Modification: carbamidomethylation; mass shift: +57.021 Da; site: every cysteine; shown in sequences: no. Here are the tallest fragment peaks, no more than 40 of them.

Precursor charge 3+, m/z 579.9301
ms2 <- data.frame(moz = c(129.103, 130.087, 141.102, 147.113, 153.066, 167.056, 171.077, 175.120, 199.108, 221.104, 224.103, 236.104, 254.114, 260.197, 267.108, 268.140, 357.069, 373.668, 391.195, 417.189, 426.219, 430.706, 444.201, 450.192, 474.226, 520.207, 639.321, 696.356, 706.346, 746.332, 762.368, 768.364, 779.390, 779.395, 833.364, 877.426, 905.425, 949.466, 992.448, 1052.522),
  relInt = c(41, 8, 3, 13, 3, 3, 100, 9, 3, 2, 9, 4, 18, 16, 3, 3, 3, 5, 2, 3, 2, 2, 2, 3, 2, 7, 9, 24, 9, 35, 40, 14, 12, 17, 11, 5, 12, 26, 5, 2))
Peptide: QRPQEEHSPEESER (confidence 0.90)
Calculated monoisotopic mass: 1736.7714 Da | Mass error: -1.7 ppm | Intensity explained: 24% | Bonds covered: 6 of 13 | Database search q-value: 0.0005 | Protein: Large ribosomal subunit protein mL40 (Mrpl40, Q9Z2Q5) | Neutral mass: 1736.768 Da
Fragment assignments:
175.120: y1
268.140: b2-NH3
373.668: y6++
391.195: y3
417.189: y7++
444.201: b7-H2O++
639.321: b5
746.332: y6
768.364: b6
833.364: y7
877.426: a7
905.425: b7
992.448: b8

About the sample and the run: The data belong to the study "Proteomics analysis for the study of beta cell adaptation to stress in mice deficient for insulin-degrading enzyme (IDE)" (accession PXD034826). Biological source: Mus musculus. Sample conditions: strain: NOD; material: pancreatic islets. Digestion of the proteins employed trypsin. Source instrument: timsTOF. The peak lists were processed by MaxQuant, which moves fragments of known charge to their 1+ m/z.